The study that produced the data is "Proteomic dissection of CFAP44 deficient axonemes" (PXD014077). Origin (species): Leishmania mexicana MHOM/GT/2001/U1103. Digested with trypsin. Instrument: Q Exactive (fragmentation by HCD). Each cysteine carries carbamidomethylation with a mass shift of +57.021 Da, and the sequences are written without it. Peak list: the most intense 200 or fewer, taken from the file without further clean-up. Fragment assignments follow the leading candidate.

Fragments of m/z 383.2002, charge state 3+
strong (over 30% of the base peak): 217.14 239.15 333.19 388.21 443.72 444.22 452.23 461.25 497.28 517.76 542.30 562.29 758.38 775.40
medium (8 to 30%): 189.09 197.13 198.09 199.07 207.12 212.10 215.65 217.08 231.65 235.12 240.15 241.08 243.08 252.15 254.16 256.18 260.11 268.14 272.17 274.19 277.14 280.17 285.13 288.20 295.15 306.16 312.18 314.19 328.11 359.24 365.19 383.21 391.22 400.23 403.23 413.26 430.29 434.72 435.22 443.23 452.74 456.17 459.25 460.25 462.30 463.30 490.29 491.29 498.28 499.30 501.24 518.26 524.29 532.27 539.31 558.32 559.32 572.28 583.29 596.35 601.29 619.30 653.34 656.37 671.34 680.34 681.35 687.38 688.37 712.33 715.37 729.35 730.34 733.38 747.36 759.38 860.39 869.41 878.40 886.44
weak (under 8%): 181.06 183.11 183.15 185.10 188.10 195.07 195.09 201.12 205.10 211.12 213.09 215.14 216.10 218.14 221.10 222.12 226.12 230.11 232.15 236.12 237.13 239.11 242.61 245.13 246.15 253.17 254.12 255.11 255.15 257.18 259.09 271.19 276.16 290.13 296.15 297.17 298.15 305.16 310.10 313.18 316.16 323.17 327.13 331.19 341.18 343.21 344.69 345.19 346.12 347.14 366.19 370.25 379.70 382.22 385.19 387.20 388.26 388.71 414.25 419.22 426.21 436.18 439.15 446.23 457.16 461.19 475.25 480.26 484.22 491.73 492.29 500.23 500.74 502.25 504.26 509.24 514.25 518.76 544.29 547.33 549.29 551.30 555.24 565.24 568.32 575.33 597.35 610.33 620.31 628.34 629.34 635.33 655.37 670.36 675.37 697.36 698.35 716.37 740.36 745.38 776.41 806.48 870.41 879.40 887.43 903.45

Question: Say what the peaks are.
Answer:
430.29: y_3 +VRR
215.65: y_3^2
559.32: y_4 +E
280.17: y_4^2
688.37: y_5 +E
344.69: y_5^2
775.40: y_6 +S
388.21: y_6^2
903.45: y_7 +Q
452.23: y_7^2
517.76: y_8^2 +M
245.13: b_2 +IM
314.19: y_2-NH3
413.26: y_3-NH3
542.30: y_4-NH3
670.36: y_5-H2O
671.34: y_5-NH3
758.38: y_6-NH3
379.70: y_6-NH3^2
886.44: y_7-NH3
443.23: y_7-H2O^2
443.72: y_7-NH3^2
509.24: y_8-NH3^2
217.14: a_2
328.11: int SEE-H2O
346.12: int SEE
347.14: int MQS
218.14: a_2 isotope
345.19: y_5^2 isotope
388.71: y_6^2 isotope
444.22: y_7-NH3^2 isotope
452.74: y_7^2 isotope
518.26: y_8^2 isotope
518.76: y_8^2 2nd isotope
759.38: y_6-NH3 isotope
776.41: y_6 isotope
887.43: y_7-NH3 isotope

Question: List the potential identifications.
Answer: IMQSEEVRR (99%)

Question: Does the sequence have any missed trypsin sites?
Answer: Total missed: 1 (after R8).